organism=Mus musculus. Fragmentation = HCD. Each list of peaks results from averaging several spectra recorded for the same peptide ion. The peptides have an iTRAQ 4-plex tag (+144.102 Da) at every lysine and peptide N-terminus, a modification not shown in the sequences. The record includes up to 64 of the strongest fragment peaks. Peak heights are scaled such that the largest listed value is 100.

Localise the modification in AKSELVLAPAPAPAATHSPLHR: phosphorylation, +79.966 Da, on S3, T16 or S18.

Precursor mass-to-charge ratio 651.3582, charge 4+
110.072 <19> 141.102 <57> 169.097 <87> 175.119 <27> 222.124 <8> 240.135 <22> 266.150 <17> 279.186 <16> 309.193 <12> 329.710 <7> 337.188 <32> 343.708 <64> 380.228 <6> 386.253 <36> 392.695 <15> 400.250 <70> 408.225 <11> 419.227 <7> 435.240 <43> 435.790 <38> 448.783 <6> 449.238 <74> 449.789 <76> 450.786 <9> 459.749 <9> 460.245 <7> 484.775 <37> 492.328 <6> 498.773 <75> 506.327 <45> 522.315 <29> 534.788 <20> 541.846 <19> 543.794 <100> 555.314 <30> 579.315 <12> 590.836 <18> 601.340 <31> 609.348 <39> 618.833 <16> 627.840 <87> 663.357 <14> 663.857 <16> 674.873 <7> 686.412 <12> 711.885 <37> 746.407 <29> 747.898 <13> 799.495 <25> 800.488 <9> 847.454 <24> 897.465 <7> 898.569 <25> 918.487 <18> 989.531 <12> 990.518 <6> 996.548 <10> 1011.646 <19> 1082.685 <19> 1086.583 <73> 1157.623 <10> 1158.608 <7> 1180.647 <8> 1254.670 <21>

Ion(s) b6^2 at 498.773, y10^2 at 543.794 and y12^2 at 627.840: match for S3, no match for T16. Ion(s) b6^2 at 498.773, y10^2 at 543.794 and y12^2 at 627.840: match for S3, no match for S18. The peptide is AKS(ph)ELVLAPAPAPAATHSPLHR, with the modification on S3.

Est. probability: 0.99
Explained peaks: y1 (175.119) | y4 (522.315) | y5 (609.348) | y6 (746.407) | y7 (847.454) | y8 (918.487) | y8^2 (459.749) | y9 (989.531) | y10 (1086.583) | y10^2 (543.794) | y11 (1157.623) | y11^2 (579.315) | y12 (1254.670) | y12^2 (627.840) | y13^2 (663.357) | y14^2 (711.885) | b4^2 (392.695) | b5 (897.465) | b5^2 (449.238) | b6 (996.548) | b6^2 (498.773) | b7^2 (555.314) | b8 (1180.647) | b8^2 (590.836) | b10^2 (674.873) | y10-H2O^2 (534.788) | y12-H2O^2 (618.833) | b3-H3PO4^2 (279.186) | b4-H3PO4 (686.412) | b4-H3PO4^2 (343.708) | b5-H3PO4 (799.495) | b5-H3PO4^2 (400.250) | b6-H3PO4 (898.569) | b6-H3PO4^2 (449.789) | b7-H3PO4 (1011.646) | b7-H3PO4^2 (506.327) | b8-H3PO4 (1082.685) | b8-H3PO4^2 (541.846) | int. AP-CO (141.102) | int. AP (169.097) | int. APA (240.135) | int. PAP (266.150) | int. APAP (337.188) | int. PAPAA (408.225) | int. HSPL (435.240) | imm(H) (110.072) | y8^2 M+1 (460.245) | y13^2 M+1 (663.857) | b5-H3PO4 M+1 (800.488) | y9 M+1 (990.518) | y11 M+1 (1158.608)